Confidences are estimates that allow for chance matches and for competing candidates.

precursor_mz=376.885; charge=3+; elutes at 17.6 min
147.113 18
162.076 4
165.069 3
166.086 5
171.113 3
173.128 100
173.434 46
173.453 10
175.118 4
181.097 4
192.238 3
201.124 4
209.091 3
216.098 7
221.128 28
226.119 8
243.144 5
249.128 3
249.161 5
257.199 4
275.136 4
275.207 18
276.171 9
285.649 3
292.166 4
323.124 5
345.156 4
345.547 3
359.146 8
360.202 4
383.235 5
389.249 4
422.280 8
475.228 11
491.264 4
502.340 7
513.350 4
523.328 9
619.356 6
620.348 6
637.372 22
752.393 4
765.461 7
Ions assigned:
147.113: y1 +K
275.207: y2 +K
422.280: y3 +F
523.328: y4 +T
637.372: y5 +N
765.461: y6 +K
383.235: y6^2+
201.124: b2 +SI
257.199: y2-H2O
619.356: y5-H2O
620.348: y5-NH3
173.128: a2
216.098: NT internal
243.144: KN internal
276.171: FK internal
292.166: YK internal
491.264: KNTF internal
Candidates:
  SIYKNTFKK, high
Chemical formula: C53H85N13O14
Cleavages seen: 7 of 8
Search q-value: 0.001
From protein: 4fe-4s binding domain protein (CD630_07060, Q189Q2)
Protein's organism: Clostridioides difficile
Measured neutral mass: 1127.633 Da

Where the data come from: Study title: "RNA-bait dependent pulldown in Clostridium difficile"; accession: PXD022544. Material from Clostridioides difficile 630 was analysed. Sample conditions: strain: 630; material: cell lysate; extract: RNA-bait pull-down eluate (streptavidin beads). The protease used was trypsin. Note that the data were acquired on Orbitrap Fusion with HCD fragmentation.